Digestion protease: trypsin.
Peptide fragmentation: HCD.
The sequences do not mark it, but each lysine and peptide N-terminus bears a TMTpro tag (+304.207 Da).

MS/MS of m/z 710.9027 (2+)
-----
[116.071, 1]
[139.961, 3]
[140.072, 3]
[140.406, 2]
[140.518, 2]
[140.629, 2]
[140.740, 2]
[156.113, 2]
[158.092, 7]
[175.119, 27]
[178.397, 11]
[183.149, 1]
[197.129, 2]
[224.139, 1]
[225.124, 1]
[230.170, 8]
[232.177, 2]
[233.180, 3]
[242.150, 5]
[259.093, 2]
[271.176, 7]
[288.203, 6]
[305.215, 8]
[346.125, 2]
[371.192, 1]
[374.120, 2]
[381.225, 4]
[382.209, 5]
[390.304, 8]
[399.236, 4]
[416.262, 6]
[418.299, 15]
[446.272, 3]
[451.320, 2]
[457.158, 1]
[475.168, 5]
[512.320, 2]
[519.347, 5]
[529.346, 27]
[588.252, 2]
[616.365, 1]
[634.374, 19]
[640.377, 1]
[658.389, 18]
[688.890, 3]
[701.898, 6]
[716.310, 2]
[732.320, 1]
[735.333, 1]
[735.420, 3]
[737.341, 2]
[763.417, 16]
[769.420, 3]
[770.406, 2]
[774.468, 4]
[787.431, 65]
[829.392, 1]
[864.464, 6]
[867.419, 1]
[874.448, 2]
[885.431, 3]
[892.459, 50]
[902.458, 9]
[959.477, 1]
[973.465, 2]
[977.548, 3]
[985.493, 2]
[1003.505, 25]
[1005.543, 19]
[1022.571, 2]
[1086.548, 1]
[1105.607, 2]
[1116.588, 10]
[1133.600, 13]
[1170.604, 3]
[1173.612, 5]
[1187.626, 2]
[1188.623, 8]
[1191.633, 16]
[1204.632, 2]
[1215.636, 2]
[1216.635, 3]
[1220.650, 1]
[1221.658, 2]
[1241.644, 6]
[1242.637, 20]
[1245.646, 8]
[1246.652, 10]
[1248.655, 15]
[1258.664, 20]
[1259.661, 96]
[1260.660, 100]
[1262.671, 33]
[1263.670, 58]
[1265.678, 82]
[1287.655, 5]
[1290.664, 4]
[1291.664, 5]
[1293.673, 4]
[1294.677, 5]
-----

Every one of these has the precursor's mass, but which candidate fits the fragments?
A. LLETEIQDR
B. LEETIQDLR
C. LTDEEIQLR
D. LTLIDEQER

C: LTDEEIQLR. Matched b and y ions: 3 for A, 6 for B, 15 for C and 5 for D.

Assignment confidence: secure, 99%
Peak assignments: 175.119 = y1, 288.203 = y2, 416.262 = y3, 529.346 = y4, 658.389 = y5, 787.431 = y6, 902.458 = y7, 1003.505 = y8, 418.299 = b1, 519.347 = b2, 634.374 = b3, 763.417 = b4, 892.459 = b5, 1005.543 = b6, 1133.600 = b7, 158.092 = y1-NH3, 271.176 = y2-NH3, 399.236 = y3-NH3, 512.320 = y4-NH3, 640.377 = y5-H2O, 769.420 = y6-H2O, 770.406 = y6-NH3, 885.431 = y7-NH3, 985.493 = y8-H2O, 616.365 = b3-H2O, 874.448 = b5-H2O, 390.304 = a1, 735.420 = a4, 864.464 = a5, 977.548 = a6, 1105.607 = a7, 701.898 = parent-H2O++, 346.125 = int. TDE, 371.192 = int. EIQ, 374.120 = int. DEE, 475.168 = int. TDEE, 305.215 = tag ion